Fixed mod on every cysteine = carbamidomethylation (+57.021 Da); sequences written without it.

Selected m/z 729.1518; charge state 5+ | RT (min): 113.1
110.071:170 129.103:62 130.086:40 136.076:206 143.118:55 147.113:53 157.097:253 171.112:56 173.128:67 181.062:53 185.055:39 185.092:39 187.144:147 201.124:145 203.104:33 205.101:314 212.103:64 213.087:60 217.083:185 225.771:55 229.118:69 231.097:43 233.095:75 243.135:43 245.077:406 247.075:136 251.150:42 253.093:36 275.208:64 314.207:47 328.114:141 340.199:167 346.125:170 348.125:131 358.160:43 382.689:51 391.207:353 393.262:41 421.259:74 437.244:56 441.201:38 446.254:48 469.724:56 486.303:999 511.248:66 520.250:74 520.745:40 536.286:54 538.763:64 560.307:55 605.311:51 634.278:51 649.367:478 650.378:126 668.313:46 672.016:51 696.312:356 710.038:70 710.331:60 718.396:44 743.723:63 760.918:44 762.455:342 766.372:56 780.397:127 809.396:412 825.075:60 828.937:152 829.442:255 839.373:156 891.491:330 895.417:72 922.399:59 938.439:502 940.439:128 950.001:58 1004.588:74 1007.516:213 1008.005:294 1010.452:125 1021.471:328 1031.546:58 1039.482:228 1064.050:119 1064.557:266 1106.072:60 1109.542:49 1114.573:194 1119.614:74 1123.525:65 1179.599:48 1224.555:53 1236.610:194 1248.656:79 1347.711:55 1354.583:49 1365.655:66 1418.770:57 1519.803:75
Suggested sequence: VALHDCLETMDETLDELHTAVEDLELYPNKK - high, 99%
Modified residues: only the fixed ones
Molecular formula: C157H249N39O56S2
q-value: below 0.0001
Fragment ions:
147.113	y1
275.208	y2
486.303	y4
649.367	y5
762.455	y6
891.491	y7
446.254	y7²⁺
1004.588	y8
1119.614	y9
560.307	y9²⁺
1248.656	y10
1347.711	y11
1418.770	y12
1519.803	y13
828.937	y14²⁺
950.001	y16²⁺
1007.516	y17²⁺
672.016	y17³⁺
1064.050	y18²⁺
1114.573	y19²⁺
1236.610	y21²⁺
171.112	b2
421.259	b4
536.286	b5
696.312	b6
809.396	b7
938.439	b8
469.724	b8²⁺
1039.482	b9
520.250	b9²⁺
129.103	y1-H2O
130.086	y1-NH3
437.244	y7-H2O²⁺
1106.072	y19-NH3²⁺
1021.471	b9-H2O
511.248	b9-H2O²⁺
634.278	b11-H2O²⁺
143.118	a2
393.262	a4
201.124	int. LD-CO
203.104	int. ET-CO
205.101	int. TM-CO
212.103	int. PN
213.087	int. ET-H2O
217.083	int. DE-CO
229.118	int. LD
231.097	int. ET
233.095	int. TM
243.135	int. LE
245.077	int. DE
247.075	int. MD
251.150	int. LH
253.093	int. HD
328.114	int. DET-H2O
340.199	int. PNK
346.125	int. DET
348.125	int. TMD
358.160	int. LDE
110.071	immonium H
136.076	immonium Y
829.442	y14²⁺ iso1
1064.557	y18²⁺ iso1

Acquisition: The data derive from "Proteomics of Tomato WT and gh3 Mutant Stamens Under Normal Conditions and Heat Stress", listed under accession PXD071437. The origin of the sample is Solanum lycopersicum. Sample conditions: strain: Micro-Tom; material: stamens from 10 mm floral buds. Protease for the digest: trypsin. Acquired on Q Exactive.